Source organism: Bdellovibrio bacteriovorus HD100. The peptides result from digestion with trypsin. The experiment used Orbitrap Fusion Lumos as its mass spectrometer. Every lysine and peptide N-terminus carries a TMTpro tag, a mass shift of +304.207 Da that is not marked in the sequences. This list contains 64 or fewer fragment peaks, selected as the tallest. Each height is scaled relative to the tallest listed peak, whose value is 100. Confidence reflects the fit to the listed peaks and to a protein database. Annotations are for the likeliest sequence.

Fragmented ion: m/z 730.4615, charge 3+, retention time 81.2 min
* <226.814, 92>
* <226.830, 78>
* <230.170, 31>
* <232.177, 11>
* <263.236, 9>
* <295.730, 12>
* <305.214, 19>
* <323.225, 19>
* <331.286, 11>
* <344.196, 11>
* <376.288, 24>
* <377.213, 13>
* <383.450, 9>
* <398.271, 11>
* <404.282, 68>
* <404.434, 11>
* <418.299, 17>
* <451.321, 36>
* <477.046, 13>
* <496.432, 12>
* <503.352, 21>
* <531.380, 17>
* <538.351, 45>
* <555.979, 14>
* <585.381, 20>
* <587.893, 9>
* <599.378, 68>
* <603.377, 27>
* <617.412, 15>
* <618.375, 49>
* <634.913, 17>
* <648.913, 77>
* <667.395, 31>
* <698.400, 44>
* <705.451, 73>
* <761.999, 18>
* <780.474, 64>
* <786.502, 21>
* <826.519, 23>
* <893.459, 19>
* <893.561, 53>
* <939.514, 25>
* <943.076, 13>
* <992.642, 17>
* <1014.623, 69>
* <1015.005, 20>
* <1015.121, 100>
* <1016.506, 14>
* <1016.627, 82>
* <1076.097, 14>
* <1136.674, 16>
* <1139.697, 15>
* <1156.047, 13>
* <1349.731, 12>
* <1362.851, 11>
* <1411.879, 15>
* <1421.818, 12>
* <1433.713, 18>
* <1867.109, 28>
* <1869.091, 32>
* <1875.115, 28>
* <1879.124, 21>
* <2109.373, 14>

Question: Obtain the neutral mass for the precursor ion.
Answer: Multiplying (m/z − 1.00728) by 3 gives a neutral mass of 2188.363 Da.

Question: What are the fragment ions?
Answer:
451.321: y1
538.351: y2
667.395: y3
780.474: y4
893.561: y5
992.642: y6
1139.697: y7
786.502: y8++
404.282: b1
503.352: b2
618.375: b3
599.378: b5++
648.913: b6++
705.451: b7++
761.999: b8++
826.519: b9++
376.288: a1
305.214: tag ion

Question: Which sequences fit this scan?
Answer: VVDKFVIIESK
Match confidence: 99%

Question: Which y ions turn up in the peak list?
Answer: y1, y2, y3, y4, y5, y6, y7 and y8.

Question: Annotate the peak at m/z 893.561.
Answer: m/z 893.561: y5, the last 5 residues (IIESK), charge 1+.

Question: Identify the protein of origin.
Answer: Putative N-acetylglucosaminyltransferase (Bd1672, Q6MMG0), residues 25 to 35.

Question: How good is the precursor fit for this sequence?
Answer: Taking 730.4624 as the calculated m/z, the error equals -1.2 ppm.